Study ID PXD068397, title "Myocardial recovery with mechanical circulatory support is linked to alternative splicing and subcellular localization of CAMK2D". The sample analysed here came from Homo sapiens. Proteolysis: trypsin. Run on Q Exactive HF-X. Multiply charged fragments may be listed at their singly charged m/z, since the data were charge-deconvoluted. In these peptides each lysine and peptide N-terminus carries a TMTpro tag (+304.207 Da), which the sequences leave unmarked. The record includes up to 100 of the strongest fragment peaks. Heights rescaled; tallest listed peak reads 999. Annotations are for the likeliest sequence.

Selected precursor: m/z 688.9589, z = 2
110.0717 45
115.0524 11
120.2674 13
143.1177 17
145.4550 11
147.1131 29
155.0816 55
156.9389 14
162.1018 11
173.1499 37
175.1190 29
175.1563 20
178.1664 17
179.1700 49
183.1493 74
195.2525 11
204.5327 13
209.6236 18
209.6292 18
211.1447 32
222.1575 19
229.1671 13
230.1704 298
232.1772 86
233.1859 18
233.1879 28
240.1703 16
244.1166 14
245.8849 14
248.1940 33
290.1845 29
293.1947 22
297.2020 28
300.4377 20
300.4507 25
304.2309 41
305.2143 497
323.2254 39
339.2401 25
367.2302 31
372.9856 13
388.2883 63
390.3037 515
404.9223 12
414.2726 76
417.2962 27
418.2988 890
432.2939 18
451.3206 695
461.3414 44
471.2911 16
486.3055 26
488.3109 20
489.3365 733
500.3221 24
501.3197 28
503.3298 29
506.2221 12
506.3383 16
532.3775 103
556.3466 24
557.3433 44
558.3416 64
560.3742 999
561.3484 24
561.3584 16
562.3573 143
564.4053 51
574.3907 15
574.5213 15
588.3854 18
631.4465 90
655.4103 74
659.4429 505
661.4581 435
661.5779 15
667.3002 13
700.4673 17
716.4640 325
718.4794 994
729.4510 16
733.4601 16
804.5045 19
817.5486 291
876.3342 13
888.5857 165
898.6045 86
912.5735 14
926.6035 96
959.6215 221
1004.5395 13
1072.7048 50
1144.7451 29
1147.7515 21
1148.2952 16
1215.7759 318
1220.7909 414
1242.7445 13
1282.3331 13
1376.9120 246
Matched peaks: 451.3206 = y1 +K; 564.4053 = y2 +I; 661.4581 = y3 +P; 718.4794 = y4 +G; 817.5486 = y5 +V; 888.5857 = y6 +A; 959.6215 = y7 +A; 418.2988 = b1 +I; 489.3365 = b2 +A; 560.3742 = b3 +A; 659.4429 = b4 +V; 716.4640 = b5 +G; 926.6035 = b7 +PI; 700.4673 = y4-H2O; 390.3037 = a1; 461.3414 = a2; 532.3775 = a3; 631.4465 = a4; 898.6045 = a7; 1376.9120 = p; 155.0816 = internal GP; 183.1493 = internal PI-CO; 211.1447 = internal PI; 305.2143 = tag ion
First choice: IAAVGPIK (confidence 0.99)
PTMs: only the fixed ones | Error: -1.1 ppm | Bond coverage: 7 of 7 | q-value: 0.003 | Precursor neutral mass: 1375.903 Da